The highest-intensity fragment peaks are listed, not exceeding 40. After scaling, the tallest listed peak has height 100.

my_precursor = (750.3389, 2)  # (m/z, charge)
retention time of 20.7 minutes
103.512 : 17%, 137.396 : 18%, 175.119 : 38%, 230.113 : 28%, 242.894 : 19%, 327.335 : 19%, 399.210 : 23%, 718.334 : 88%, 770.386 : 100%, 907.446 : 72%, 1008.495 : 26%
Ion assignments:
ion	m/z
y1+ +R	175.119
y3+ +SH	399.210
y7+	770.386
y8+ +H	907.446
y9+ +T	1008.495
b2+ +TQ	230.113
precursor-CH4SO++	718.334
Rank 1: TQDM[Oxidation]THGNSLSHR (confidence 99%)
PTMs: oxidation on M4 | Molecular formula: C58H94N22O23S | Precursor mass error: +3.3 ppm | Stretches of unproven order: T1-Q2, D3-M4, G7-L10, S11-H12

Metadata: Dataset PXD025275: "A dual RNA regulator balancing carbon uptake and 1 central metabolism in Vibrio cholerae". Origin (species): Vibrio cholerae O1 biovar El Tor str. N16961. Co-immunoprecipitation proteomics to identify proteins binding the small protein VcdP in Vibrio cholerae. Wild-type cells carrying an empty vector control or a SPA-tagged VcdP over-expression plasmid were pulled down with anti-FLAG antibody, in three replicates each. Sample details: material: cell lysate immunoprecipitate; genotype: wild type with SPA-tagged vcdP over-expression plasmid; treatment: anti-FLAG pull-down; medium: LB; time: mid-log phase. Digested with trypsin. Peptides were fragmented with HCD and the spectra were recorded on Q Exactive Plus.